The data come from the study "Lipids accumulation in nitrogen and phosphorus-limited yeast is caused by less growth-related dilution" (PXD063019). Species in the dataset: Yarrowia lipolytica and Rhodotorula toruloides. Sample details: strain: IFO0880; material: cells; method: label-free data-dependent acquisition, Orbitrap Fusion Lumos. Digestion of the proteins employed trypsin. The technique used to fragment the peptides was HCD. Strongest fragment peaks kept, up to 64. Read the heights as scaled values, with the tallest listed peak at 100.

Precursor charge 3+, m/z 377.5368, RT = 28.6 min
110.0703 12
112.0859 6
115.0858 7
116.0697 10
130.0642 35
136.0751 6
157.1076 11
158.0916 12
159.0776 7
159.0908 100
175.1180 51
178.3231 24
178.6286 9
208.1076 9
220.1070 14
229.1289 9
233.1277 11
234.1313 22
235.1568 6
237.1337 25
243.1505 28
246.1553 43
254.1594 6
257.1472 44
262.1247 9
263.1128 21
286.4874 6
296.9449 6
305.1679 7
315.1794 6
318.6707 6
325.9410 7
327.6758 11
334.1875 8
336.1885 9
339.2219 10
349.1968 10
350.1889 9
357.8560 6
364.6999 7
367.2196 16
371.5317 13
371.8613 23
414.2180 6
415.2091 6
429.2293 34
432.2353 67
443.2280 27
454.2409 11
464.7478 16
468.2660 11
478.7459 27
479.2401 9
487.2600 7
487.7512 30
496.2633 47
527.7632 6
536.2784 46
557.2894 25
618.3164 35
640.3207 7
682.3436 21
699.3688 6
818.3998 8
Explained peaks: y1 +R at 175.1180 | y2 +A at 246.1553 | y3 +W at 432.2353 | y4 +W at 618.3164 | y6 +AE at 818.3998 | y7++ +R at 487.7512 | b2++ +RR at 157.1076 | b4++ +AE at 257.1472 | b5 +W at 699.3688 | b5++ at 350.1889 | b6++ +W at 443.2280 | b7++ +A at 478.7459 | y1-NH3 at 158.0916 | y2-NH3 at 229.1289 | y3-NH3 at 415.2091 | y3-NH3++ at 208.1076 | y7-NH3++ at 479.2401 | b3-NH3 at 367.2196 | b4-NH3 at 496.2633 | b5-NH3 at 682.3436 | p-H2O+++ at 371.5317 | p-NH3+++ at 371.8613 | Imm-R-NH3 at 112.0859 | Imm-W at 159.0908
Possible sequences: {"RRAEWWAR": "99%"}
Modified residues: none
Calculated monoisotopic mass: 1129.5893 Da
Matched intensity: 55%
Residues the ladder does not order: A3-E4